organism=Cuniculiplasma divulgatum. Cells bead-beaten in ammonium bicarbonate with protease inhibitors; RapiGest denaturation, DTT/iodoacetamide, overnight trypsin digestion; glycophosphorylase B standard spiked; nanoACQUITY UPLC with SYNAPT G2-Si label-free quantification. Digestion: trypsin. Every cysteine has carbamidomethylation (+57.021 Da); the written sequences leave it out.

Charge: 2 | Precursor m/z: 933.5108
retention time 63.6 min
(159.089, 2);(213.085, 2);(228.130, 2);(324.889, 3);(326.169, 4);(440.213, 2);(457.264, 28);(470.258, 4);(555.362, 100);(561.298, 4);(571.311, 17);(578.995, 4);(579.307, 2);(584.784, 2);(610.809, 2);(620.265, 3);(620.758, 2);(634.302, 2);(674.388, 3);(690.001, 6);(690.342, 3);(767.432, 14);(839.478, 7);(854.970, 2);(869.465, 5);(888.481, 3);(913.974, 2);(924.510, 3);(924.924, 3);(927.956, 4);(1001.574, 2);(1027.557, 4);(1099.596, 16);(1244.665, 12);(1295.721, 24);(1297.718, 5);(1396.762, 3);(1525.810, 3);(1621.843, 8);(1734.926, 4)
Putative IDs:
1. VGAIEVNRPYPVNPDIL: almost certain
Mods: none | Calculated monoisotopic mass: 1865.0047 Da | Matched intensity: 42% | Bonds covered: 8 of 16 | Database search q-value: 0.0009 | Termini: one end was not made by the enzyme
Peak labels: y4 = 457.26, b12 = 1295.72, y5 = 571.31, b10 = 1099.60, y7 = 767.43, b15 = 1621.84, b8 = 839.48, b5 = 470.26, y9 = 1027.56, b16 = 1734.93, y13 = 1525.81, y12 = 1396.76, prec-H2O²⁺ = 924.51, int. NPDI = 440.21